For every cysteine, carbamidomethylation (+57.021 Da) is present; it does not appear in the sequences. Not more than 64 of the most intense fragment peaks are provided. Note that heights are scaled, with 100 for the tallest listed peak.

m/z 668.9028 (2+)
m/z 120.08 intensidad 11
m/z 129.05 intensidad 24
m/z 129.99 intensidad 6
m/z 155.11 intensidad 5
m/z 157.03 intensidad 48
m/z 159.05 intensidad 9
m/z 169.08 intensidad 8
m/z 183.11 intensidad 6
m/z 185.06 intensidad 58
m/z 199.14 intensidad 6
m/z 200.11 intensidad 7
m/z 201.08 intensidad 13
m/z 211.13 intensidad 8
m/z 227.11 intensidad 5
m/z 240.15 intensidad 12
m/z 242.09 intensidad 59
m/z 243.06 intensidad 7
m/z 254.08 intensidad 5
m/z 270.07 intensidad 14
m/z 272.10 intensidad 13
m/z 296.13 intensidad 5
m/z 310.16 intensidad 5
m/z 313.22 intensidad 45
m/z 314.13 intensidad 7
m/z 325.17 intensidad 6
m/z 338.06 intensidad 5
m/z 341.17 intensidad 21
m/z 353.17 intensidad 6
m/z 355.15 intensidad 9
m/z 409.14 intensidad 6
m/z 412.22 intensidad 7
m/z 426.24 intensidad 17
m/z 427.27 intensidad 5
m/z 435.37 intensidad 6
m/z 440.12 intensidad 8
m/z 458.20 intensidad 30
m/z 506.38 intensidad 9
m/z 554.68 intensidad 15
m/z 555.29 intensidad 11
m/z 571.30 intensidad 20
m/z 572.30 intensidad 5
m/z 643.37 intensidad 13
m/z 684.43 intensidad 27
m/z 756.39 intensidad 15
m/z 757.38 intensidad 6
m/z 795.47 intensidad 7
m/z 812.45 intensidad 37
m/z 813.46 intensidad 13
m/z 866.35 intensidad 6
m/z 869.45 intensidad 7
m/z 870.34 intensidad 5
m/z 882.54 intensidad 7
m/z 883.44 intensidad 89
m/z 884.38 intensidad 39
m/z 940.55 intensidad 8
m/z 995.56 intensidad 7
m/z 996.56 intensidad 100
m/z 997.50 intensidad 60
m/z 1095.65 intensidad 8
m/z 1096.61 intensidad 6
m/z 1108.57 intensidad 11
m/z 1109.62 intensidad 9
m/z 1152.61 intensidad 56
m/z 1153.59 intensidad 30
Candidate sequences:
1. ALGVLAQLIWSR[+10.0083]: 99%
Modifications: a heavy SILAC label on R12
Formula: C56[13C]6H103N13[15N]4O15
Precursor mass error: +0.6 ppm
Matched intensity: 72%
Bond coverage: 9 of 11
Protein: Citrate synthase, mitochondrial (CS, O75390)
Residues: 429-440
Ions assigned: 272.10: y2 | 458.20: y3 | 571.30: y4 | 684.43: y5 | 812.45: y6 | 883.44: y7 | 996.56: y8 | 1095.65: y9 | 1152.61: y10 | 242.09: b3 | 341.17: b4 | 254.08: y2-H2O | 440.12: y3-H2O | 795.47: y6-NH3 | 866.35: y7-NH3 | 157.03: a2 | 313.22: a4 | 426.24: a5 | 185.06: y1 or b2 | 159.05: W immonium | 572.30: y4 M+1 | 813.46: y6 M+1 | 884.38: y7 M+1 | 997.50: y8 M+1 | 1096.61: y9 M+1 | 1153.59: y10 M+1

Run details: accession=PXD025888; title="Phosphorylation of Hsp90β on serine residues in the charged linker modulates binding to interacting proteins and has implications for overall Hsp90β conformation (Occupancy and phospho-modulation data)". The analysed material came from Homo sapiens. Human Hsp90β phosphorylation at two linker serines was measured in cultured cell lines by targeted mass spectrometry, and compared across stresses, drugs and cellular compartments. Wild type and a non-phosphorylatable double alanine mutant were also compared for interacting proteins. Spectra were acquired on Orbitrap Fusion. Low-resolution MS/MS; allow 0.5 m/z on fragment masses.